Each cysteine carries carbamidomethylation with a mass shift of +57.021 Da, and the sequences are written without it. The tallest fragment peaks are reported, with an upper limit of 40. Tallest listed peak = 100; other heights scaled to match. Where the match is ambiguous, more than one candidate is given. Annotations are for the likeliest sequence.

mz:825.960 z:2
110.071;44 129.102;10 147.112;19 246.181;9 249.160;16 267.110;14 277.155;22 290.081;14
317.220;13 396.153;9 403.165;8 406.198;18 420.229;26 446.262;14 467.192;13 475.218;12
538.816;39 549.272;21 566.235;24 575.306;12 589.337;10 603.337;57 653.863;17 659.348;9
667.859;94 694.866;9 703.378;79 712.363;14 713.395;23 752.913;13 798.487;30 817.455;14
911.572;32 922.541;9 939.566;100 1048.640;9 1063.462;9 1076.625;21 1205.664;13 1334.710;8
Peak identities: 147.11 y1 +K | 246.18 y2 +V | 317.22 y3 +A | 446.26 y4 +E | 575.31 y5 +E | 712.36 y6 +H | 713.40 b6 | 939.57 b8 +LL | 1076.63 b9 +H | 538.82 b9++ | 1205.66 b10 +E | 603.34 b10++ | 1334.71 b11 +E | 667.86 b11++ | 703.38 b12++ +A | 752.91 b13++ +V | 129.10 y1-H2O | 922.54 b8-NH3 | 659.35 b11-NH3++ | 694.87 b12-NH3++ | 911.57 a8 | 817.46 precursor-NH3++ | 267.11 internal HE | 396.15 internal HEE | 467.19 internal HEEA | 110.07 imm(H)
Sequence: RVETLNLLHEEAVK
Confidence: confident, 99%
Not ruled out: n/a
PTMs: none | Chemical formula: C72H123N21O23 | Explained intensity: 75% | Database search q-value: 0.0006 | Neutral mass: 1649.905 Da | Order not shown by the fragments: R1-N6

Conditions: This one is from Zalophus californianus. Recorded for this sample: material: plasma, undepleted. Cleaved with trypsin. Spectra were acquired on Orbitrap Fusion Lumos.